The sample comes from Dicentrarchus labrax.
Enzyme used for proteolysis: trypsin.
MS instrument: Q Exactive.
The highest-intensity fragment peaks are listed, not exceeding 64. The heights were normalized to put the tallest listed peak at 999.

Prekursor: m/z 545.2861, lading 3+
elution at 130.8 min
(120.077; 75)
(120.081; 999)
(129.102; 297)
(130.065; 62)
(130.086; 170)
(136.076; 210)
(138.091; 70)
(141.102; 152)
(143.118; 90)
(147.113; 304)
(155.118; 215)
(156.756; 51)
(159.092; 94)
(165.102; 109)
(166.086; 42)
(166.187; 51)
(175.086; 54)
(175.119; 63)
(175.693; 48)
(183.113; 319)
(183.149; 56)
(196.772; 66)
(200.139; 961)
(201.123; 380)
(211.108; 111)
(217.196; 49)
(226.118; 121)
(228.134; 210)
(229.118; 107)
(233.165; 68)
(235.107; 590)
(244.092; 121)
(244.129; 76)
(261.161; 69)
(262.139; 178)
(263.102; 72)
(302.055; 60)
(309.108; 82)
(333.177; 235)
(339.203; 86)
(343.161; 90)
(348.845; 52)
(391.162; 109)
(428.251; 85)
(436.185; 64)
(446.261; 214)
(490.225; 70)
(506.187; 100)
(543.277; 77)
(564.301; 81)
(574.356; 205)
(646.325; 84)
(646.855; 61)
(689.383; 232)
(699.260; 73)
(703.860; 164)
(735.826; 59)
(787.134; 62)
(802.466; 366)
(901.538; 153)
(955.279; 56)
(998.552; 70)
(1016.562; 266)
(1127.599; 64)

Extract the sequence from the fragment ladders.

For precursor m/z 545.2861 and charge 3+: neutral mass 1632.836 Da.

y ladder, read from the C-terminal end, beginning with water plus a proton (19.018):
y1 147.113: +128.095 = K
y2 262.139: +115.026 = D
y3 333.177: +71.038 = A
y4 446.261: +113.084 = L/I
y5 574.356: +128.095 = K
y6 689.383: +115.027 = D
y7 802.466: +113.083 = L/I
y8 901.538: +99.072 = V
y9 1016.562: +115.024 = D
Gap between the last y ion and the whole peptide (MH+): 617.28 = a gap, not read here

b ladder (N-terminus first), start = proton (1.007):
b2 228.134: +227.127 = a gap consistent with A + R, or L/I + N, or Q + V
b3 343.161: +115.027 = D
b4 490.225: +147.064 = F

b 490.225 plus y 1016.562 differs from the neutral mass plus two protons by 128.06 = Q

Together the steps give {227.127}DFQDVLDKLADK, with each open stretch written as its mass. L stands for leucine or isoleucine, which have the same mass.

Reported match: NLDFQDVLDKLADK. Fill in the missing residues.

227.127 = NL (calculated 227.127)
Peptide mass: 1632.836 Da (calculated).

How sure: very high
Identified fragments: 120.081: immonium F; 129.102: y(1)-H2O; 130.086: y(1)-NH3; 147.113: y(1); 200.139: a(2); 201.123: LD-CO internal; 211.108: b(2)-NH3; 228.134: b(2); 229.118: LD internal; 235.107: DF-CO internal; 244.092: QD internal; 244.129: y(2)-H2O; 262.139: y(2); 263.102: DF internal; 333.177: y(3); 343.161: b(3); 391.162: DFQ internal; 428.251: y(4)-H2O; 446.261: y(4); 490.225: b(4); 506.187: DFQD internal; 564.301: y(10)-NH3²⁺; 574.356: y(5); 689.383: y(6); 703.860: y(12)²⁺; 802.466: y(7); 901.538: y(8); 998.552: y(9)-H2O; 1016.562: y(9); 1127.599: y(10)-NH3